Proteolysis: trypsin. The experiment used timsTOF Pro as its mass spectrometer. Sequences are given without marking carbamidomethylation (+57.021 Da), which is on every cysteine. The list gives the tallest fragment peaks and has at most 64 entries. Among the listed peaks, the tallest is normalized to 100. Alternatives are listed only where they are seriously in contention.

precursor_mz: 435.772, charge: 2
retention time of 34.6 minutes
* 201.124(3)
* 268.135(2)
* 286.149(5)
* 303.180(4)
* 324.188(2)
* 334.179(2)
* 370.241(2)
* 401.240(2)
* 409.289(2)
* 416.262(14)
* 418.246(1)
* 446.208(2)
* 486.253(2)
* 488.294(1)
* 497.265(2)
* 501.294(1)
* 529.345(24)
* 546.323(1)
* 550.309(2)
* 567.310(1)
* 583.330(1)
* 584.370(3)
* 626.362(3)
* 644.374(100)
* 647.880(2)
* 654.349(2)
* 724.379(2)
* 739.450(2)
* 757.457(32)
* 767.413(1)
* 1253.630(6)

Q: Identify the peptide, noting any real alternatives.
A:
* LIDLIQR 0.99

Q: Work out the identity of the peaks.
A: 644.374 -> y5 | 757.457 -> y6 | 529.345 -> y4 | 416.262 -> y3 | 286.149 -> y2-NH3 | 303.180 -> y2 | 626.362 -> y5-H2O | 739.450 -> y6-H2O